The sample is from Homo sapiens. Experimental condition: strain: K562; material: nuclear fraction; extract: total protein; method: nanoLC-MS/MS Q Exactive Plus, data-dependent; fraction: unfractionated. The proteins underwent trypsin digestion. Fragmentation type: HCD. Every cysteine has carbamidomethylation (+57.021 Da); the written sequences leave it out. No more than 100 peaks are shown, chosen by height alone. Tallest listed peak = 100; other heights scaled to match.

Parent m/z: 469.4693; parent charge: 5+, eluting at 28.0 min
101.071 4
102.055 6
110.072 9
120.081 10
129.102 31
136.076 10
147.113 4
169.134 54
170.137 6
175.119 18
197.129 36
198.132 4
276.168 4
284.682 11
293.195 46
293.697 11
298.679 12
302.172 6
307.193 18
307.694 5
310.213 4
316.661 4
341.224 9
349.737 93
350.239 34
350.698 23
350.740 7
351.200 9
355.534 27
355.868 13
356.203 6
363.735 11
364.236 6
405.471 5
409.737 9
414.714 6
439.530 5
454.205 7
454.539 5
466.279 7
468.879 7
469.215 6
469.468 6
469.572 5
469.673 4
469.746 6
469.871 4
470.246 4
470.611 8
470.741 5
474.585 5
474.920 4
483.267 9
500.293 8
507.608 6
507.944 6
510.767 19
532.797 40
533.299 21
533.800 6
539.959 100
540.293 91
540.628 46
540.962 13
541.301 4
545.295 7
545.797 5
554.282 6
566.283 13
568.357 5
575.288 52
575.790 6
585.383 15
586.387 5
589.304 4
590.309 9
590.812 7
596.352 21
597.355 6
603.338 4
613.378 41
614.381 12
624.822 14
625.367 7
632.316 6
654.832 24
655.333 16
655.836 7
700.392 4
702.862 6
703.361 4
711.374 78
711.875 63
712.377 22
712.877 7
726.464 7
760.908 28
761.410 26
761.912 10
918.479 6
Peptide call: KRTNIIPVIEDARHPHKYR (99%)
PTMs: none
Formula: C104H171N35O27
Mass error: +0.7 ppm
Intensity explained: 69%
Backbone bonds with an ion: 12 of 18
Protein match: rRNA 2'-O-methyltransferase fibrillarin (FBL, P22087)
Residues: 206-224
Protein's organism: Homo sapiens
Measured neutral mass: 2342.310 Da
Order taken from the database: K1-N4, A12-H14, K17-Y18
Peak labels:
| m/z | ion |
|---|---|
| 102.055 | imm. E |
| 110.072 | imm. H |
| 136.076 | imm. Y |
| 169.134 | internal-PV-CO |
| 170.137 | internal-PV-CO 13C |
| 175.119 | y1 |
| 197.129 | internal-PV |
| 198.132 | internal-PV 13C |
| 298.679 | b5-NH3++ |
| 302.172 | y4++ |
| 307.193 | b5++ |
| 307.694 | b5++ 13C |
| 310.213 | internal-IPV |
| 350.698 | y5++ |
| 351.200 | y5++ 13C |
| 355.534 | y8+++ |
| 355.868 | y8+++ 13C |
| 356.203 | y8+++ 13C2 |
| 363.735 | b6++ |
| 364.236 | b6++ 13C |
| 466.279 | y3 |
| 469.468 | parent^5 |
| 469.673 | parent^5 13C |
| 469.871 | parent^5 13C2 |
| 474.585 | y11+++ |
| 474.920 | y11+++ 13C |
| 483.267 | b4-NH3 |
| 500.293 | b4 |
| 507.608 | y12+++ |
| 507.944 | y12+++ 13C |
| 532.797 | y8++ |
| 533.299 | y8++ 13C |
| 533.800 | y8++ 13C2 |
| 539.959 | y13+++ |
| 540.293 | y13+++ 13C |
| 540.628 | y13+++ 13C2 |
| 540.962 | y13+++ 13C3 |
| 554.282 | internal-PVIED |
| 585.383 | a5 |
| 586.387 | a5 13C |
| 590.309 | y9++ |
| 590.812 | y9++ 13C |
| 596.352 | b5-NH3 |
| 597.355 | b5-NH3 13C |
| 603.338 | y4 |
| 613.378 | b5 |
| 614.381 | b5 13C |
| 654.832 | y10++ |
| 655.333 | y10++ 13C |
| 655.836 | y10++ 13C2 |
| 700.392 | y5 |
| 702.862 | y11-NH3++ |
| 703.361 | y11-NH3++ 13C |
| 711.374 | y11++ |
| 711.875 | y11++ 13C |
| 712.377 | y11++ 13C2 |
| 712.877 | y11++ 13C3 |
| 726.464 | b6 |
| 760.908 | y12++ |
| 761.410 | y12++ 13C |
| 761.912 | y12++ 13C2 |